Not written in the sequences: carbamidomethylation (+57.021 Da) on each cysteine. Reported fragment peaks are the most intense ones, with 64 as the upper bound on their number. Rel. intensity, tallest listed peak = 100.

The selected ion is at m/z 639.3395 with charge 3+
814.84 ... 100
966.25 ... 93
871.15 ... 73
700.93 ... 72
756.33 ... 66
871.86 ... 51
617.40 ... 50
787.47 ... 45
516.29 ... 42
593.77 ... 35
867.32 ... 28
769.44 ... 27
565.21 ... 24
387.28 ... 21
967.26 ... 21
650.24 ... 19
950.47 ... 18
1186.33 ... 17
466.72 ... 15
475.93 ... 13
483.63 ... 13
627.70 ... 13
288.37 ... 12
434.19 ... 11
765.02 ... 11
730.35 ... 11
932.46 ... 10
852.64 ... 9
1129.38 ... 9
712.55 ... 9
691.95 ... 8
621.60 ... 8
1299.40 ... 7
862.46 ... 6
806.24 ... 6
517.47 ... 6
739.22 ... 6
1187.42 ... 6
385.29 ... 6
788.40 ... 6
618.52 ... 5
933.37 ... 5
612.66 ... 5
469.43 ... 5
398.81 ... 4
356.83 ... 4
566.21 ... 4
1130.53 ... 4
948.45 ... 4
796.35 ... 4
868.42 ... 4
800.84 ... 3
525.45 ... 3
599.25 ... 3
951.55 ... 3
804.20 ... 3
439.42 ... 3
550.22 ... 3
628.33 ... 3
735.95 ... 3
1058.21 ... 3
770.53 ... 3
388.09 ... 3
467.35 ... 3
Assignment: APELQQEAVYGLTEVLR
Estimated confidence: high
Next best: n/a
Modifications: none | Calculated monoisotopic mass: 1915.0051 Da | Precursor error: -4.4 ppm | Matched intensity: 85% | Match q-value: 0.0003 | Measured neutral mass: 1914.997 Da | Residues whose order the peaks leave open: A1-E7
Matched peaks: [(288.37, "y(2)"), (387.28, "y(3)"), (388.09, "y(3) isotope"), (434.19, "b(8) 2+"), (466.72, "y(8)-H2O 2+"), (475.93, "y(8) 2+"), (483.63, "b(9) 2+"), (516.29, "y(4)"), (517.47, "y(4) isotope"), (525.45, "y(9) 2+"), (565.21, "b(10) 2+"), (593.77, "b(11) 2+"), (599.25, "y(5)-H2O"), (617.40, "y(5)"), (618.52, "y(5) isotope"), (650.24, "b(12) 2+ or b(6)-NH3"), (691.95, "b(13)-H2O 2+"), (700.93, "b(13) 2+"), (712.55, "y(6)-H2O"), (730.35, "y(6)"), (756.33, "b(14)-H2O 2+"), (769.44, "y(7)-H2O"), (770.53, "y(7)-H2O isotope"), (787.47, "y(7)"), (788.40, "y(7) isotope"), (796.35, "b(7)"), (814.84, "b(15) 2+"), (862.46, "b(16)-H2O 2+"), (867.32, "b(8)"), (868.42, "b(8) isotope"), (871.15, "b(16) 2+"), (932.46, "y(8)-H2O"), (933.37, "y(8)-H2O isotope"), (948.45, "b(9)-H2O"), (950.47, "y(8)"), (951.55, "y(8) isotope"), (966.25, "b(9)"), (967.26, "b(9) isotope"), (1129.38, "b(10)"), (1130.53, "b(10) isotope"), (1186.33, "b(11)"), (1187.42, "b(11) isotope")]

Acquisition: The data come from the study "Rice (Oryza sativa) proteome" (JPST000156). Taxonomy: Oryza sativa. Recorded for this sample: material: undifferentiated cultured cells; extract: tryptic digest; fraction: IEF fraction 1. Digestion enzyme: trypsin. The mass spectrometer was LTQ Orbitrap. Fragments were measured at unit resolution, so match them within 0.5 m/z.